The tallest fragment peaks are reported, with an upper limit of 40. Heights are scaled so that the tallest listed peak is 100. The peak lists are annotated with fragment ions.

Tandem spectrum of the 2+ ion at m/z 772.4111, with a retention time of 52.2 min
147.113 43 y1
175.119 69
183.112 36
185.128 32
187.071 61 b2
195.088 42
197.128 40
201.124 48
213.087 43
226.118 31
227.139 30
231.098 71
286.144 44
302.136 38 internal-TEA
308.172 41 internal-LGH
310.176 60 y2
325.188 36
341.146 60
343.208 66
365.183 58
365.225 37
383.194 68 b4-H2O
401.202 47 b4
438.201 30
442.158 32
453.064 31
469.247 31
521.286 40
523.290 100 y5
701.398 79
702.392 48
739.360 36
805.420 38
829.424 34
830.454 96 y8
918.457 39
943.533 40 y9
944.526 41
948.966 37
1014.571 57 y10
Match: EGITEALGHLGGVYK
Chance of being right: 99%
PTMs: none | Calculated monoisotopic mass: 1542.8042 Da | Precursor error: +2.2 ppm | Intensity explained: 34% | Cleavages seen: 8 of 14 | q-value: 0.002 | Protein match: D-2-hydroxyglutarate dehydrogenase, mitochondrial (MMYC01_201184, A0A175WFG8) | Organism: Madurella mycetomatis | Residues whose order the peaks leave open: E1-G2, I3-T4, G8-L10, G11-V13

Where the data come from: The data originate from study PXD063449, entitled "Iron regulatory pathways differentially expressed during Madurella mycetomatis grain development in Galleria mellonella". In terms of species, the sample is from Madurella mycetomatis. Conditions of this sample: strain: MM55; material: mycelia; treatment: iron limitation; time: 7 days; medium: iron-deplete yeast nitrogen base with glucose and glutamine, pH 6.5; extract: SDS lysate, FASP tryptic digest. enzyme=trypsin. The measurements used Q Exactive as the mass spectrometer and HCD for fragmentation.